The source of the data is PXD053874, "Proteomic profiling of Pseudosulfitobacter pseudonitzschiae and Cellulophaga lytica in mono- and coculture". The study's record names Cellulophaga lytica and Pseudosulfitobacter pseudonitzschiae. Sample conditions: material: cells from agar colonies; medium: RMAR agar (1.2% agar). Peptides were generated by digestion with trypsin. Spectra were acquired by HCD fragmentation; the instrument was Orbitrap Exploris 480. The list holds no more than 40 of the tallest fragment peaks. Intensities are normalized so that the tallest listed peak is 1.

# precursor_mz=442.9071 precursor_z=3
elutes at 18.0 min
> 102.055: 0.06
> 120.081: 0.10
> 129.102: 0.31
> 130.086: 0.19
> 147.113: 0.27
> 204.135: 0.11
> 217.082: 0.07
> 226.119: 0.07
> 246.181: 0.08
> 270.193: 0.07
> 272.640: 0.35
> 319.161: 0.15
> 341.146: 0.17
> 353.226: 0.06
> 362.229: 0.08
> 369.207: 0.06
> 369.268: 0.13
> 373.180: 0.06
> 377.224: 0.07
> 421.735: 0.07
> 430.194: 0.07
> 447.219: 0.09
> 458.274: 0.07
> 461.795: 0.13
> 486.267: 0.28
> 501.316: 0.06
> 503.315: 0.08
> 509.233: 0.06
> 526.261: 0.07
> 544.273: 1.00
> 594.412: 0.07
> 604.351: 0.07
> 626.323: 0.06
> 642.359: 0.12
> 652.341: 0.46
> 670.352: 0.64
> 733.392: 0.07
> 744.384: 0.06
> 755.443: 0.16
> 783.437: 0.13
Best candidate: SRELPSLPQDGK (99%)
PTMs: none | Formula: C56H95N17O20 | Calculated mass: 1325.6939 Da | Share of listed intensity explained: 78% | Cleavages seen: 9 of 11 | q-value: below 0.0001 | Protein: Dihydrolipoyl dehydrogenase (Celly_0193, F0RGK3) | Position in protein: 146-157 | Taxon: Cellulophaga lytica
Explained peaks:
> 102.055: 0.06 <E immonium>
> 120.081: 0.10 <?>
> 129.102: 0.31 <y1-H2O>
> 130.086: 0.19 <y1-NH3>
> 147.113: 0.27 <y1>
> 204.135: 0.11 <y2>
> 217.082: 0.07 <?>
> 226.119: 0.07 <internal PQ>
> 246.181: 0.08 <?>
> 270.193: 0.07 <?>
> 272.640: 0.35 <y5++>
> 319.161: 0.15 <y3>
> 341.146: 0.17 <internal PQD>
> 353.226: 0.06 <?>
> 362.229: 0.08 <?>
> 369.207: 0.06 <?>
> 369.268: 0.13 <?>
> 373.180: 0.06 <b3>
> 377.224: 0.07 <?>
> 421.735: 0.07 <?>
> 430.194: 0.07 <y4-NH3>
> 447.219: 0.09 <y4>
> 458.274: 0.07 <a4>
> 461.795: 0.13 <?>
> 486.267: 0.28 <b4>
> 501.316: 0.06 <?>
> 503.315: 0.08 <?>
> 509.233: 0.06 <?>
> 526.261: 0.07 <y5-H2O>
> 544.273: 1.00 <y5>
> 594.412: 0.07 <?>
> 604.351: 0.07 <?>
> 626.323: 0.06 <?>
> 642.359: 0.12 <a6>
> 652.341: 0.46 <b6-H2O>
> 670.352: 0.64 <b6>
> 733.392: 0.07 <?>
> 744.384: 0.06 <y7>
> 755.443: 0.16 <a7>
> 783.437: 0.13 <b7>
Likely interfering peptide: IRVPKENIMVK, 3+, precursor 442.94. Ions: 246.181 [y2], 270.193 [b2], 377.224 [y3], 594.412 [b5], 604.351 [y5], 733.392 [y6]